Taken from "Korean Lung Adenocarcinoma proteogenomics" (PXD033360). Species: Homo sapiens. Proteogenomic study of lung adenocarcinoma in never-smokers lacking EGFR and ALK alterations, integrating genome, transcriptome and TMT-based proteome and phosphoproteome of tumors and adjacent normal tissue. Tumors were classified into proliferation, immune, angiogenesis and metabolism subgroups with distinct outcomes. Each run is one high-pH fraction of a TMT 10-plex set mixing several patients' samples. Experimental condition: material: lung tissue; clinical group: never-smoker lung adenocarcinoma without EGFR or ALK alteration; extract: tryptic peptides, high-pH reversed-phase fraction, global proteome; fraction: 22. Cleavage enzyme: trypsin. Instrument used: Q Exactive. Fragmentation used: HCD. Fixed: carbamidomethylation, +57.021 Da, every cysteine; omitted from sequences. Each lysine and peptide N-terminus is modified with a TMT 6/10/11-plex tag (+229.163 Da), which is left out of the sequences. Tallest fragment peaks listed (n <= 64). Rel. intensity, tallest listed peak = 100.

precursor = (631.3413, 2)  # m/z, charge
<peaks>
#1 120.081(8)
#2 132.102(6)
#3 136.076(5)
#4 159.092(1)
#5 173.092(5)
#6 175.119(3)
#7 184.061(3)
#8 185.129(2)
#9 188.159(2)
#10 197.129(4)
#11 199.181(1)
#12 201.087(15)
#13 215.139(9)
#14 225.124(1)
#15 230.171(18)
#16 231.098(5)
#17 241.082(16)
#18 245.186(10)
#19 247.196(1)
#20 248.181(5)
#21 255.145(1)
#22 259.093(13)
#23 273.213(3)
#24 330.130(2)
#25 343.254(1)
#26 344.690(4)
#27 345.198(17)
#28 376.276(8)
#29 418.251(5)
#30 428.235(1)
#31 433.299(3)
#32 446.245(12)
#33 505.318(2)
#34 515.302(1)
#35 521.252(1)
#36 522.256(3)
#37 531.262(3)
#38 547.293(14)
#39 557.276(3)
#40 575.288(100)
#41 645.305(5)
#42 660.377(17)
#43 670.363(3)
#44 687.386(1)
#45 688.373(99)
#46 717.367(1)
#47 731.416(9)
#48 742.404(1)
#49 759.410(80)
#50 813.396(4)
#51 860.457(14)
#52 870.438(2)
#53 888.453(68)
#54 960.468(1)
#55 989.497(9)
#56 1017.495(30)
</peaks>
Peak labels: 132.102 is y1; 245.186 is y2; 345.198 is b1; 446.245 is b2; 575.288 is b3; 688.373 is b4; 759.410 is b5; 888.453 is b6; 1017.495 is b7; 428.235 is b2-H2O; 557.276 is b3-H2O; 670.363 is b4-H2O; 870.438 is b6-H2O; 418.251 is a2; 547.293 is a3; 660.377 is a4; 731.416 is a5; 860.457 is a6; 989.497 is a7; 173.092 is int(AE-CO); 185.129 is int(LA); 201.087 is int(AE); 231.098 is int(TE); 241.082 is int(EE-H2O); 259.093 is int(EE); 330.130 is int(AEE); 230.171 is intact tag
ID: DTELAEELL
Posterior probability: 0.99
Modified residues: only the fixed ones; Molecular formula: C52[13C]4H93N10[15N]O21; Mass error: +2.3 ppm; Backbone bonds with an ion: 8 of 8; Protein match: Clathrin heavy chain 1 (CLTC, Q00610); Species: Homo sapiens; Order not shown by the fragments: none